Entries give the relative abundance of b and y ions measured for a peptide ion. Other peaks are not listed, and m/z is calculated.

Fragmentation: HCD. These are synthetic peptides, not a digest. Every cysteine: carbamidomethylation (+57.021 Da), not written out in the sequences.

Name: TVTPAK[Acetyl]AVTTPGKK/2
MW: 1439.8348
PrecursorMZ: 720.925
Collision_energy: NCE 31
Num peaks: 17
147.113 5 y1+
201.123 31 b2+
302.171 13 b3+
429.282 20 y4+
486.298 7 y9++
521.816 3 y10++
530.330 4 y5+
570.343 100 y11++
620.867 64 y12++
631.377 10 y6+
711.404 7 b7+
730.446 12 y7+
801.483 28 y8+
971.588 13 y9+
1042.625 9 y10+
1139.678 55 y11+
1240.726 16 y12+

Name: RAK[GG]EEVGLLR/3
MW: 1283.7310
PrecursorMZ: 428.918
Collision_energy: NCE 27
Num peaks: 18
175.119 7 y1+
228.146 2 b2+
235.645 3 b3++
279.192 4 y5++
288.203 12 y2+
300.167 4 b4++
364.688 8 b5++
401.287 9 y3+
414.222 5 b6++
442.733 1 b7++
458.309 100 y4+
470.283 4 b3+
557.377 29 y5+
599.326 7 b4+
686.420 9 y6+
728.369 22 b5+
815.462 2 y7+
827.437 2 b6+

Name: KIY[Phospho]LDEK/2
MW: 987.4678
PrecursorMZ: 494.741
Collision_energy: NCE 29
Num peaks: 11
147.113 29 y1+
242.186 4 b2+
276.155 74 y2+
391.182 7 y3+
485.216 9 b3+
504.266 4 y4+
598.300 8 b4+
713.327 100 b5+
747.296 36 y5+
842.370 15 b6+
860.380 45 y6+

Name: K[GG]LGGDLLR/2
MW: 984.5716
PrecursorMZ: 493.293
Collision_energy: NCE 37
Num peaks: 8
175.119 18 y1+
288.203 3 y2+
356.229 4 b2+
401.287 19 y3+
516.314 2 y4+
573.336 6 y5+
630.357 100 y6+
743.441 43 y7+

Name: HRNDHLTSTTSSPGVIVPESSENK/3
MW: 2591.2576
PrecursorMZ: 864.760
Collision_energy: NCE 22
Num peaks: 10
628.330 33 y12++
660.296 50 b5+
669.313 67 b12++
790.358 67 y7+
795.885 50 b15++
852.427 50 b16++
889.426 33 y8+
901.961 100 b17++
1002.510 33 y9+
1255.653 50 y12+

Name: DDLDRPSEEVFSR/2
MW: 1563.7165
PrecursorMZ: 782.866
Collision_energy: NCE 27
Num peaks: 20
175.119 8 y1+
231.061 2 b2+
262.151 2 y2+
344.145 2 b3+
409.219 2 y3+
475.733 1 y8++
508.288 9 y4+
553.783 65 y9++
578.759 1 b10++
611.297 2 y10++
615.273 9 b5+
637.330 5 y5+
667.839 100 y11++
725.352 63 y12++
766.373 1 y6+
928.401 4 b8+
950.458 21 y8+
1057.443 7 b9+
1156.512 5 b10+
1303.580 2 b11+

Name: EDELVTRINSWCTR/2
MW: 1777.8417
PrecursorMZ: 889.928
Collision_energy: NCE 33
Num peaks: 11
175.119 11 y1+
245.077 4 b2+
374.119 19 b3+
487.203 7 b4+
703.372 22 y11++
709.309 7 y5+
767.893 100 y12++
823.352 11 y6+
825.407 15 y13++
843.421 4 b7+
936.436 11 y7+